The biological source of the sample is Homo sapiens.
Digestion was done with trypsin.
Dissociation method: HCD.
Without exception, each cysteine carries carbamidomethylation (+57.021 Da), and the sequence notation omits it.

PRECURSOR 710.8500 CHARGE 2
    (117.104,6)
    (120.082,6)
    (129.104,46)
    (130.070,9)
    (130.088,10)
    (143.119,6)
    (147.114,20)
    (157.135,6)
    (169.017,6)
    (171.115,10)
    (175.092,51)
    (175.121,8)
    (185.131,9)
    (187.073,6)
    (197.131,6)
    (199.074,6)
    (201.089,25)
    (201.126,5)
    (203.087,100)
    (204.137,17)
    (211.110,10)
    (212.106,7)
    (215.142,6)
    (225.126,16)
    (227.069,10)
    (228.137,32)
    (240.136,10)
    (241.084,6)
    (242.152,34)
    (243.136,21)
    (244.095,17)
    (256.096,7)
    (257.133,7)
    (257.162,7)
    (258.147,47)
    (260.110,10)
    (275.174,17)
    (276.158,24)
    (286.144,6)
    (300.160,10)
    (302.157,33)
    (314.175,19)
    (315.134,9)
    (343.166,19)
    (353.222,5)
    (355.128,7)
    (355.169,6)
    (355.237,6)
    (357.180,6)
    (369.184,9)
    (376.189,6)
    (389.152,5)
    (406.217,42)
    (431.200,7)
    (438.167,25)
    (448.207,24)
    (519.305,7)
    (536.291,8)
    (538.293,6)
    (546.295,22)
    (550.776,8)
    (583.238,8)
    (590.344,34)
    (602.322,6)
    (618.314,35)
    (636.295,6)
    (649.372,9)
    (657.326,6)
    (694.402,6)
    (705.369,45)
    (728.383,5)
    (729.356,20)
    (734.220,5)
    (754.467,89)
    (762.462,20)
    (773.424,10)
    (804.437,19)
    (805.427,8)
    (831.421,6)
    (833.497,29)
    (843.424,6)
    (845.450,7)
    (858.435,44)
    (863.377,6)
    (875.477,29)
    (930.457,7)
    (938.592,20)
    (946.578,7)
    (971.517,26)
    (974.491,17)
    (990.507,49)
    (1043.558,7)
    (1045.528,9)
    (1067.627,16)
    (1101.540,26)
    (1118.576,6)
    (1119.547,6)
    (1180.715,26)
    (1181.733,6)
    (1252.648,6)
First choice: MAVQ(+0.98)DAVDALMQK
Estimated probability: 0.98
Runners-up: none
Monoisotopic mass: 1419.6738 Da | Mass error: +8.2 ppm | Bonds covered: 11 of 12
Annotation: y1-H2O at 129.104; y1-NH3 at 130.088; y1 at 147.114; a2 at 175.092; b2 at 203.087; y2-H2O at 257.162; y2-NH3 at 258.147; y2 at 275.174; internal DAV at 286.144; internal AVQ(+0.98) at 300.160; b3 at 302.157; internal AVDA at 357.180; y3 at 406.217; b4 at 431.200; y4 at 519.305; y5 at 590.344; y6 at 705.369; y7 at 804.437; y8 at 875.477; y9 at 990.507; y10-H2O at 1101.540; y10 at 1119.547